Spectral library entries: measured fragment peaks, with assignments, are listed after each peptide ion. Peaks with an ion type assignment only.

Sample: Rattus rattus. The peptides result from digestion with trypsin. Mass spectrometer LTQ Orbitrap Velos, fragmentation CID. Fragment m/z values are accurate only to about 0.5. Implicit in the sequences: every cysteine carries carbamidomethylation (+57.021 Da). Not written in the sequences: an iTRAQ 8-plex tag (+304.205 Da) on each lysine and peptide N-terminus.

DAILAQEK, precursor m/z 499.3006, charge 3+
354.95 15 y3++
359.40 47 b4++
390.43 23 y4++
394.92 68 b5++
420.35 6 b1
446.94 16 y5++
451.39 100 y1
452.38 12 y1 M+1
458.75 7 b6++
523.43 66 b7++
562.39 9 y2-H2O
580.39 74 y2
581.35 12 y2 M+1
604.40 70 b3
605.40 11 b3 M+1
691.48 10 y3-NH3
708.48 35 y3
709.49 7 y3 M+1
717.52 76 b4
718.51 18 b4 M+1
779.52 10 y4
788.57 32 b5
789.56 8 b5 M+1
916.64 6 b6
Estimated probability: 0.99

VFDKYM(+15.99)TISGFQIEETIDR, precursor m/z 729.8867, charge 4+
290.27 11 y2
403.36 14 y3
504.28 29 y4
615.35 17 y5-H2O
631.64 12 b5++
633.35 43 y5
634.42 16 y5 M+1
744.43 19 y6-H2O
762.46 100 y6
763.48 26 y6 M+1
812.24 73 b8++
855.76 27 b9++
857.54 8 y7-H2O
875.53 49 y7
876.67 24 y7 M+1
884.03 33 b10++
957.81 28 b11++
1021.82 93 b12++
1078.35 20 b13++
Estimated probability: 0.99

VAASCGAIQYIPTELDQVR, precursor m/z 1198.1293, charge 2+
402.47 7 y3
404.29 11 b1
475.28 8 b2
546.31 8 b3
921.61 16 b7
940.60 6 y8-NH3
957.59 100 y8
958.58 51 y8 M+1
1034.63 30 b8
1035.64 10 b8 M+1
1070.71 17 y9
1162.66 12 b9
1163.69 7 b9 M+1
1233.72 14 y10
1234.66 13 y10 M+1
1325.61 32 b10
1326.70 20 b10 M+1
1344.73 11 y11-NH3
1345.70 8 y11-NH3 M+1
1361.69 14 y11
1362.72 9 y11 M+1
1410.67 8 a11
1438.70 60 b11
1439.79 31 b11 M+1
1474.78 14 y12
1475.76 10 y12 M+1
1762.90 7 y15
1849.93 8 y16
1851.05 15 a15
Estimated probability: 0.99

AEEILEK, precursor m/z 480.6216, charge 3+
290.91 8 y2++
347.36 29 y3++
348.03 7 a1
374.47 49 b4++
403.81 5 y4++
430.81 78 b5++
451.39 100 y1
452.35 14 y1 M+1
495.42 24 b6++
505.29 4 b2
562.31 11 y2-H2O
580.31 98 y2
581.26 18 y2 M+1
634.21 31 b3
635.21 6 b3 M+1
693.27 22 y3
694.25 6 y3 M+1
747.18 67 b4
748.16 19 b4 M+1
860.22 12 b5
861.17 3 b5 M+1
Estimated probability: 0.99